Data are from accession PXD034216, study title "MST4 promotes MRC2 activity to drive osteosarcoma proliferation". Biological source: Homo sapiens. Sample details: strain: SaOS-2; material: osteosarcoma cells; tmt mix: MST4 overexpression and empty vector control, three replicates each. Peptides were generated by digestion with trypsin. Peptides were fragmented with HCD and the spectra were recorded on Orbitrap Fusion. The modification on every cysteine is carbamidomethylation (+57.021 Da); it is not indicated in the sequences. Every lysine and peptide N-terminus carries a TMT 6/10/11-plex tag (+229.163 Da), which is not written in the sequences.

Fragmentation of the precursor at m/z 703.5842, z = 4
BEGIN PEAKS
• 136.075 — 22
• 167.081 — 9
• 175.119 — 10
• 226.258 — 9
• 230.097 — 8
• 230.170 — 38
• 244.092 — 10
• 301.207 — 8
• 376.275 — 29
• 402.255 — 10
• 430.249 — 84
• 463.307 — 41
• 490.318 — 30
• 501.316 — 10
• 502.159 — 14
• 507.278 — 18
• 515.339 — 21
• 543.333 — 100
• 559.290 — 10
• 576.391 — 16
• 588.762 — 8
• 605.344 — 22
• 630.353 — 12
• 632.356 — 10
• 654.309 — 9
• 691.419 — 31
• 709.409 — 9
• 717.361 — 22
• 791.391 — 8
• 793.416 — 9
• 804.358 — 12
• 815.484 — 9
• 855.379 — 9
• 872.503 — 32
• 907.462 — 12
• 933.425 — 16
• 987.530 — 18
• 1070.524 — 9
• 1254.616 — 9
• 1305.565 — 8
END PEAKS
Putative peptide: AEIPCEDEQEQEHN(+0.98)GPLDNK
ID confidence: highly likely
PTMs: deamidation on N14 | Formula: C111[13C]8H185N29[15N]2O45S | Calculated mass: 2810.3071 Da | Error: +0.2 ppm | Explained intensity: 56% | Bond coverage: 9 of 19 | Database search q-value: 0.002 | Protein match: SRSF protein kinase 1 (SRPK1, Q96SB4) | Organism: Homo sapiens | Neutral mass: 2810.308 Da
Explained peaks: 230.170 = tag ion; 301.207 = b(1); 376.275 = y(1); 402.255 = a(2); 430.249 = b(2); 490.318 = y(2); 502.159 = int PCED; 515.339 = a(3); 543.333 = b(3); 605.344 = y(3); 815.484 = y(5); 872.503 = y(6); 933.425 = y(14)-NH3++; 987.530 = y(7)